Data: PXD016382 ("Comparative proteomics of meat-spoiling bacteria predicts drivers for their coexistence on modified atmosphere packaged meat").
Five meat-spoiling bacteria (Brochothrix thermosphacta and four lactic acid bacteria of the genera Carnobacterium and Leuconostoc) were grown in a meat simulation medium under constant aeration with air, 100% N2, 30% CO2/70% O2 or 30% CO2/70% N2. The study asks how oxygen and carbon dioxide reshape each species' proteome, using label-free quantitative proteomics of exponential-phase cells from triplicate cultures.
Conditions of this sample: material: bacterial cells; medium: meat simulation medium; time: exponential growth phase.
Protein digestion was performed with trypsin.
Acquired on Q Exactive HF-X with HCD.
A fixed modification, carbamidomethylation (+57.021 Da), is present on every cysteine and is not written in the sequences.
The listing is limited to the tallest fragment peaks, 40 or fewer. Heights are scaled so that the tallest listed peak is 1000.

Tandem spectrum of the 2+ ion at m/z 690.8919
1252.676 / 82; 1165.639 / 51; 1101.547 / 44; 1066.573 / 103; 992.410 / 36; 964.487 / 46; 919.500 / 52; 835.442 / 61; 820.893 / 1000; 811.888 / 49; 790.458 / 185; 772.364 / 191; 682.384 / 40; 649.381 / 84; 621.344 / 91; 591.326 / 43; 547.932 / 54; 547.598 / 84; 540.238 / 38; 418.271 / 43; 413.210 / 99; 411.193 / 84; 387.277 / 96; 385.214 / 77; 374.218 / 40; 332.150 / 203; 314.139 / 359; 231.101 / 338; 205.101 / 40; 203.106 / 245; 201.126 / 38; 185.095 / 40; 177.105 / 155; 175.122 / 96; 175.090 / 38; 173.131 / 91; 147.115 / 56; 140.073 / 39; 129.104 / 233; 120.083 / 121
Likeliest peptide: KSVFEPFQTGIK [99%]
Molecular formula: C65H101N15O18; Error: +17.6 ppm; Explained intensity: 21%; Bonds covered: 8 of 11; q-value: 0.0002; Taxon: Brochothrix thermosphacta; Measured neutral mass: 1379.769 Da
Marked peaks:
mz,ion
120.083,imm F
129.104,y1-H2O
147.115,y1
418.271,y4
591.326,b5
790.458,y7
835.442,b7
919.500,y8
1066.573,y9
1165.639,y10
1252.676,y11